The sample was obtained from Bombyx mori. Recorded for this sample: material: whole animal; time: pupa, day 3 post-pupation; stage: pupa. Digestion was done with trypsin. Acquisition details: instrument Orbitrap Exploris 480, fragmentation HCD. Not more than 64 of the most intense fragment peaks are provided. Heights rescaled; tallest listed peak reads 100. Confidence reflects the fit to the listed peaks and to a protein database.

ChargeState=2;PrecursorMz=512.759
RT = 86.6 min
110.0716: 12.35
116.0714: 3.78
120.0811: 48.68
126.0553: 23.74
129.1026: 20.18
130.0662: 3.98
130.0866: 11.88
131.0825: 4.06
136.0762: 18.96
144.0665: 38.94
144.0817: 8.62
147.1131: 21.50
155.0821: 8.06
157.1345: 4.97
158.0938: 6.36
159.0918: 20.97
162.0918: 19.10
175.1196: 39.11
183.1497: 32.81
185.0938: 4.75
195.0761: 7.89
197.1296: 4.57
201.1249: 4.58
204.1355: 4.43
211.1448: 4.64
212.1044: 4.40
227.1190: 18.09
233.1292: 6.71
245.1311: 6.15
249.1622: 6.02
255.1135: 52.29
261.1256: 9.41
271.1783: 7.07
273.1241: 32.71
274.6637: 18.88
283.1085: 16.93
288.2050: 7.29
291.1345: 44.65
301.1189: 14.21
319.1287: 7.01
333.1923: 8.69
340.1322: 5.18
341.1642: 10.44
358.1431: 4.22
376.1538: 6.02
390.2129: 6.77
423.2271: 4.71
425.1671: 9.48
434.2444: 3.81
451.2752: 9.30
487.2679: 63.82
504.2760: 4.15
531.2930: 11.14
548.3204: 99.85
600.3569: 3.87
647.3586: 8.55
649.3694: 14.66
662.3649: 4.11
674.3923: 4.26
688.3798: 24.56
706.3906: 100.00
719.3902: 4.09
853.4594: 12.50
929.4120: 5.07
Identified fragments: 147.1131 y1 +K; 333.1923 y2 +W; 390.2129 y3 +G; 487.2679 y4 +P; 600.3569 y5 +I; 425.1671 b4; 129.1026 y1-H2O; 130.0866 y1-NH3; 195.0761 b2-H2O; 185.0938 a2; 159.0918 imm. W
Best candidate: (-17.03)-QTDPIPGWK [99%]
Monoisotopic mass: 1023.5025 Da; Explained intensity: 17%; Source protein: Thioredoxin domain-containing protein (A0A8R2C4S1); Location: 137-145; Order not fixed by the main ion series: Q1-P4